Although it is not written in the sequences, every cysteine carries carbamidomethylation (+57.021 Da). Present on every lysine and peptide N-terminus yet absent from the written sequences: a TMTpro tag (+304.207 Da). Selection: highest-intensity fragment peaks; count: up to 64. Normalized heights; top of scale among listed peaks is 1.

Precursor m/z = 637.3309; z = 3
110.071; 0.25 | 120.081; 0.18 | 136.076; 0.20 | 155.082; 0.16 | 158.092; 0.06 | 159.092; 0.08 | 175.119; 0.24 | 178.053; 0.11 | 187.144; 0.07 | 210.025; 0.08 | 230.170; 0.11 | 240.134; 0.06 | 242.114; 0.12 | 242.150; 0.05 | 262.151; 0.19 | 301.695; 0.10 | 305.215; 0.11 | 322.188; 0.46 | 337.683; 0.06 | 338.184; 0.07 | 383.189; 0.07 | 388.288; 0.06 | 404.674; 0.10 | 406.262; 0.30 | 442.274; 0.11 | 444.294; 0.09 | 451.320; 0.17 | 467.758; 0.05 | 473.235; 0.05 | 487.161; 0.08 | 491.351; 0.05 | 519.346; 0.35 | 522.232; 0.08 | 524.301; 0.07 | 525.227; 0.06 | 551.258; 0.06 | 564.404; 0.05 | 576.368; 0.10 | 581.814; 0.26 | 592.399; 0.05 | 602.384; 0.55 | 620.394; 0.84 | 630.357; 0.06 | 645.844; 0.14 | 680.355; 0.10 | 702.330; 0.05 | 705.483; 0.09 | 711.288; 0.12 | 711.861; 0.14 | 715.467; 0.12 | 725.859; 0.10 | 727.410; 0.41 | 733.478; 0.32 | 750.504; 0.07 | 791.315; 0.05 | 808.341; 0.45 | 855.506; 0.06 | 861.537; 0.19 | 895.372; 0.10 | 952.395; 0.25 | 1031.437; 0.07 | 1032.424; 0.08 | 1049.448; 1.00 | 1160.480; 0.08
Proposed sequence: TITLQPGSPCNDFR - 99%
Modifications: only the fixed ones; Bonds covered: 12 of 13; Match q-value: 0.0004; From protein: Disintegrin and metalloproteinase domain-containing protein 10 (Adam10, O35598); Species: Mus musculus
Peak annotations:
110.071; 0.25 none | 120.081; 0.18 imm(F) | 136.076; 0.20 none | 155.082; 0.16 int PG | 158.092; 0.06 y1-NH3 | 159.092; 0.08 none | 175.119; 0.24 y1 | 178.053; 0.11 none | 187.144; 0.07 none | 210.025; 0.08 none | 230.170; 0.11 none | 240.134; 0.06 none | 242.114; 0.12 int PGS | 242.150; 0.05 int LQ | 262.151; 0.19 none | 301.695; 0.10 none | 305.215; 0.11 whole tag | 322.188; 0.46 y2 | 337.683; 0.06 none | 338.184; 0.07 none | 383.189; 0.07 none | 388.288; 0.06 none | 404.674; 0.10 y6^2 | 406.262; 0.30 b1 | 442.274; 0.11 none | 444.294; 0.09 none | 451.320; 0.17 none | 467.758; 0.05 none | 473.235; 0.05 none | 487.161; 0.08 int PCND | 491.351; 0.05 a2 | 519.346; 0.35 b2 | 522.232; 0.08 none | 524.301; 0.07 none | 525.227; 0.06 y9^2 | 551.258; 0.06 y4 | 564.404; 0.05 none | 576.368; 0.10 none | 581.814; 0.26 none | 592.399; 0.05 a3 | 602.384; 0.55 b3-H2O | 620.394; 0.84 b3 | 630.357; 0.06 none | 645.844; 0.14 none | 680.355; 0.10 none | 702.330; 0.05 none | 705.483; 0.09 a4 | 711.288; 0.12 y5 | 711.861; 0.14 none | 715.467; 0.12 b4-H2O | 725.859; 0.10 none | 727.410; 0.41 none | 733.478; 0.32 b4 | 750.504; 0.07 none | 791.315; 0.05 y6-NH3 | 808.341; 0.45 y6 | 855.506; 0.06 none | 861.537; 0.19 b5 | 895.372; 0.10 y7 | 952.395; 0.25 y8 | 1031.437; 0.07 y9-H2O | 1032.424; 0.08 y9-NH3 | 1049.448; 1.00 y9 | 1160.480; 0.08 y10-NH3

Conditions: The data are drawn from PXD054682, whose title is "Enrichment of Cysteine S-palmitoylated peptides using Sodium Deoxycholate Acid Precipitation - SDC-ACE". The study covers Acyrthosiphon pisum and Mus musculus. Sample details: material: tissue membrane protein fraction (pooled TMT mix of six tissues); tmt channels: kidney, heart, brain, liver, brown adipose tissue, white adipose tissue (2 replicates each), tissue mixture; extract: SDC-ACE enriched de-palmitoylated peptides; method: TMTpro labelling, high pH RP fractionation, Orbitrap Exploris 480, HCD; fraction: high pH fraction 04. The proteins were cleaved with trypsin. Tandem mass spectra were obtained by HCD.